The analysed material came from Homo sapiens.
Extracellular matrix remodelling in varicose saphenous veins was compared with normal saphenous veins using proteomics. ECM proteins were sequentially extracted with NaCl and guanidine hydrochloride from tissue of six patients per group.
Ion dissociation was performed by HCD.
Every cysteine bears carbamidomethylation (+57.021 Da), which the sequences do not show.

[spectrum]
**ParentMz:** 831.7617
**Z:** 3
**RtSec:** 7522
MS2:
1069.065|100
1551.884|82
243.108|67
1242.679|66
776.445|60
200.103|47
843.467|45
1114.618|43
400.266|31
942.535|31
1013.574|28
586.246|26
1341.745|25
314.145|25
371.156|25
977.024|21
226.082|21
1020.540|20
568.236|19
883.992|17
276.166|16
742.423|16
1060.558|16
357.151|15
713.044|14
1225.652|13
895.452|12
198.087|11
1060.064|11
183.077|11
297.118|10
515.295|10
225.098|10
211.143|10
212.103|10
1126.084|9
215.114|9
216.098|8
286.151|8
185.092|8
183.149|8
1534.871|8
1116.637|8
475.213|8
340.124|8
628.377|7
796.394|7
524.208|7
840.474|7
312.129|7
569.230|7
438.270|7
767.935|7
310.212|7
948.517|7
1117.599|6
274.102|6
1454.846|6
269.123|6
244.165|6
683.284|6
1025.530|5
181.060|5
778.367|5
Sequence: [Carbamyl]-AQNPSGESQPLVQTAVTNIDRPK
Assignment confidence: 99%
Mods: carbamylation on the N-terminus | Formula: C104H173N33O38 | Monoisotopic mass: 2492.2619 Da | Matched intensity: 81% | Source protein: Fibronectin (FN1, P02751) | Position in protein: 1705-1727 | Protein's organism: Homo sapiens | Observed mass: 2492.263 Da
Peak identities:
244.165,y_2
400.266,y_3
515.295,y_4
628.377,y_5
742.423,y_6
843.467,y_7
942.535,y_8
1013.574,y_9
1114.618,y_10
1242.679,y_11
1341.745,y_12
1551.884,y_14
776.445,y_14^2+
840.474,y_15^2+
883.992,y_16^2+
948.517,y_17^2+
977.024,y_18^2+
1020.540,y_19^2+
1069.065,y_20^2+
713.044,y_20^3+
1126.084,y_21^2+
243.108,b_2
357.151,b_3
1225.652,y_11-NH3
1534.871,y_14-NH3
767.935,y_14-NH3^2+
1060.064,y_20-H2O^2+
1060.558,y_20-NH3^2+
225.098,b_2-H2O
226.082,b_2-NH3
340.124,b_3-NH3
524.208,b_5-NH3
215.114,a_2
183.149,internal PL-CO
185.092,internal PS
198.087,internal SQ-H2O
211.143,internal PL
212.103,internal NP
216.098,internal SQ
274.102,internal SGE
310.212,internal PLV
371.156,internal PSGE
438.270,internal QPLV
586.246,internal PSGESQ